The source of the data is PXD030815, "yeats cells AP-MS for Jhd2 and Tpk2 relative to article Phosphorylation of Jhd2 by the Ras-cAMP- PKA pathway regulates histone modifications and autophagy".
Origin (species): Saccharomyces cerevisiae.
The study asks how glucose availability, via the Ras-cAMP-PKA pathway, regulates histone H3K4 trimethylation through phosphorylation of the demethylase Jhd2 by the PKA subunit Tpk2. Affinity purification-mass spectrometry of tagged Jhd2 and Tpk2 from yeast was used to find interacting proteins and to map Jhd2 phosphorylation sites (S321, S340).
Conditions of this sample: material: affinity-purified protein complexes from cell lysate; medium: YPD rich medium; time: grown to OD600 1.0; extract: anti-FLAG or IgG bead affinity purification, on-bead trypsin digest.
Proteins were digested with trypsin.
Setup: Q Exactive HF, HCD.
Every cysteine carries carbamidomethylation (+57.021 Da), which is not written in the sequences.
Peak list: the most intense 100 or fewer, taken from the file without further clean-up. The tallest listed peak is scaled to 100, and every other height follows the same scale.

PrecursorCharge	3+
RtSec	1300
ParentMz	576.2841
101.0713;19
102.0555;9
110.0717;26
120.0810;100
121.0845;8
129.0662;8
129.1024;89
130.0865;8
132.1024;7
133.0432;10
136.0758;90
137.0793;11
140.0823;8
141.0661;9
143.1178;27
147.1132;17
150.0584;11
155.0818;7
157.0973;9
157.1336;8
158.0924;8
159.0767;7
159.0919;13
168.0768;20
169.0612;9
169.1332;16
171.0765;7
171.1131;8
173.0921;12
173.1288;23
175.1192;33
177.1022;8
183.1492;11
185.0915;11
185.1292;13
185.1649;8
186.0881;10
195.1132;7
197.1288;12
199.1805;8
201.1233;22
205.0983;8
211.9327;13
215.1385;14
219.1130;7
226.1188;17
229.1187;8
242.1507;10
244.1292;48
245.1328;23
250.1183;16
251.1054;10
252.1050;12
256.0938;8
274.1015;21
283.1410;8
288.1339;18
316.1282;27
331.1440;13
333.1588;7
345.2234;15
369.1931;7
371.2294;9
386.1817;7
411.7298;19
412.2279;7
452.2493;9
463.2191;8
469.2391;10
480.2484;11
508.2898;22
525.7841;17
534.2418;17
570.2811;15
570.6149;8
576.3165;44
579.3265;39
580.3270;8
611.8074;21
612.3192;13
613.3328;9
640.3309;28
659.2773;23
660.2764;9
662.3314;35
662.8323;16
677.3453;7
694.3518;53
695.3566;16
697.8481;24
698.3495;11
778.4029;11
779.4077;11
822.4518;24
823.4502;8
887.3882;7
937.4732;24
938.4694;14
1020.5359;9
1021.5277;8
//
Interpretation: QGFATGDLDKDAYAVR 99%
Share of listed intensity explained: 59%; Cleavages seen: 12 of 15; Protein match: Aspartate aminotransferase, cytoplasmic (AAT2, P23542); Neutral mass: 1725.830 Da; Stretches of unproven order: Q1-G2, G6-D7, A14-V15
Assignments:
175.1192,y(1)+
345.2234,y(3)+
508.2898,y(4)+
579.3265,y(5)+
694.3518,y(6)+
822.4518,y(7)+
411.7298,y(7)++
937.4732,y(8)+
469.2391,y(8)++
525.7841,y(9)++
611.8074,y(11)++
662.3314,y(12)++
697.8481,y(13)++
186.0881,b(2)+
333.1588,b(3)+
168.0768,b(2)-H2O+
169.0612,b(2)-NH3+
316.1282,b(3)-NH3+
386.1817,b(4)-H2O+
659.2773,b(7)-H2O+
887.3882,b(9)-H2O+
101.0713,a(1)+
158.0924,a(2)+
570.2811,p-H2O+++
141.0661,internal TG-H2O
143.1178,internal AV-CO
155.0818,internal AT-H2O
159.0767,internal TG
171.1131,internal AV
173.0921,internal AT
177.1022,internal GF-CO
201.1233,internal DL-CO
205.0983,internal GF
219.1130,internal FA
229.1187,internal DL
244.1292,internal DK
256.0938,internal TGD-H2O
274.1015,internal TGD
120.0810,F immonium
136.0758,Y immonium
121.0845,F immonium 13C
137.0793,Y immonium 13C
412.2279,y(7)++ 13C
570.6149,p-H2O+++ 13C
580.3270,y(5)+ 13C
660.2764,b(7)-H2O+ 13C
662.8323,y(12)++ 13C
695.3566,y(6)+ 13C
698.3495,y(13)++ 13C
823.4502,y(7)+ 13C
938.4694,y(8)+ 13C